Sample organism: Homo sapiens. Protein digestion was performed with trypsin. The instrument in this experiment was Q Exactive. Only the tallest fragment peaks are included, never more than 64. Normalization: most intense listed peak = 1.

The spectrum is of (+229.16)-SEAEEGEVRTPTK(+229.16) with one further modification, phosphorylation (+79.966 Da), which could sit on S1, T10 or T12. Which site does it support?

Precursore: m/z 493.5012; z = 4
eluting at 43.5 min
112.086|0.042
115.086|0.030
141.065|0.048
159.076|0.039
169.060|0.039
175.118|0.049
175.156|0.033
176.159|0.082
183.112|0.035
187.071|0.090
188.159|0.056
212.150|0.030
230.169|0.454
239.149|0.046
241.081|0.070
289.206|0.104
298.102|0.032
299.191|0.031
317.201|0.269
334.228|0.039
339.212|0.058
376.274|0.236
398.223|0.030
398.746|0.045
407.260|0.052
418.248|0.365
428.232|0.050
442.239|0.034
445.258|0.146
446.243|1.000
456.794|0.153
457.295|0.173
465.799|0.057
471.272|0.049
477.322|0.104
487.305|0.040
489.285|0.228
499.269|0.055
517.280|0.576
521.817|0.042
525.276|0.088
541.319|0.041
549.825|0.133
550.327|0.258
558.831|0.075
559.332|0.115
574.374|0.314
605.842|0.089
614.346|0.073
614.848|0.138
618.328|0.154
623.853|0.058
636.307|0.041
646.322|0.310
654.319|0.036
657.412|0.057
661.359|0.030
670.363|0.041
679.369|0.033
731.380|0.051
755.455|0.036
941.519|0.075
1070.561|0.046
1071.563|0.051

Placement on T10 fits y2 at 477.322 and y3 at 574.374; placement on T12 does not. It is T10, and not S1, that fits b2 at 446.243, b3 at 517.280 and b4 at 646.322. The peptide is (+229.16)-SEAEEGEVRT(+79.97)PTK(+229.16); the site is T10.

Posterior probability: 0.99
Fragment assignments: 446.243 -> b2; 517.280 -> b3; 230.169 -> whole tag; 418.248 -> a2; 574.374 -> y3; 646.322 -> b4; 317.201 -> b1; 376.274 -> y1; 489.285 -> a3; 457.295 -> y6-H3PO4++ isotope; 618.328 -> a4; 456.794 -> y6-H3PO4++; 549.825 -> y8-H3PO4++; 477.322 -> y2; 289.206 -> a1; 187.071 -> internal-EG; 614.346 -> y9-H3PO4++; 657.412 -> y4-H3PO4; 499.269 -> b3-H2O; 407.260 -> y5-H3PO4++; 428.232 -> b2-H2O; 112.086 -> Imm-R-NH3; 159.076 -> internal-EG-CO; 169.060 -> internal-EG-H2O; 442.239 -> internal-GEVR